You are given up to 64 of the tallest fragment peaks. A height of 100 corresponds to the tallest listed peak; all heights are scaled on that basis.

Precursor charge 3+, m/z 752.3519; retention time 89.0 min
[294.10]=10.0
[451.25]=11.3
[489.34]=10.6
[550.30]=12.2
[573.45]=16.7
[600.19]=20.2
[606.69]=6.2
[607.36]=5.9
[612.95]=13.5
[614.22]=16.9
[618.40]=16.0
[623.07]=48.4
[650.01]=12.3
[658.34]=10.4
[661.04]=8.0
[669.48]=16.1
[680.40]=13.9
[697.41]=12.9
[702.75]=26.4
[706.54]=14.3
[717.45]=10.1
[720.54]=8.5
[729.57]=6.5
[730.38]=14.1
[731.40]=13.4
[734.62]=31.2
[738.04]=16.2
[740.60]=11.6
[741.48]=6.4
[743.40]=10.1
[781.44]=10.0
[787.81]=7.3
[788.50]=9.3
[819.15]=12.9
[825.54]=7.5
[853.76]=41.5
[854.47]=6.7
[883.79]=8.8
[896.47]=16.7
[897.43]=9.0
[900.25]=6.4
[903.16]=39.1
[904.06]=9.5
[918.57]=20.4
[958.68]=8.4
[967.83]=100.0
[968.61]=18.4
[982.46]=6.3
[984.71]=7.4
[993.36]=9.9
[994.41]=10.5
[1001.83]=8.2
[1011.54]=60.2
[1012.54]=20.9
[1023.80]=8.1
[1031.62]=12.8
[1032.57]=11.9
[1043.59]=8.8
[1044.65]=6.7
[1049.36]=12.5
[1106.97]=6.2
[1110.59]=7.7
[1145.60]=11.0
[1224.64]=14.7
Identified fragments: 489.34 y(4), 618.40 y(5), 781.44 y(6), 896.47 y(7), 1011.54 y(8), 1110.59 y(9), 1224.64 y(10), 612.95 y(10)^2, 669.48 y(11)^2, 918.57 b(8), 1031.62 b(9), 1145.60 b(10), 573.45 b(10)^2, 623.07 b(11)^2, 680.40 b(12)^2, 738.04 b(13)^2, 984.71 b(17)^2, 897.43 y(7) M+1, 1012.54 y(8) M+1
Suggested sequence: YMHSNVSVLNVDDYENSIR
Match probability: 99%
PTMs: none | Molecular formula: C96H147N27O34S | Calculated mass: 2254.0324 Da | Error: +0.6 ppm | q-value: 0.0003 | Neutral mass: 2254.034 Da | Order not fixed by the main ion series: Y1-V8, N16-S17, I18-R19

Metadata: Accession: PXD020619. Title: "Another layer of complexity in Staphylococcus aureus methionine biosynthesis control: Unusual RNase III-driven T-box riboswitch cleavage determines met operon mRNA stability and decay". The sample was taken from Staphylococcus aureus subsp. aureus str. Newman. Proteins were subjected to digestion with trypsin. How were the ions fragmented? By CID. Expect fragment mass errors of up to 0.5 m/z.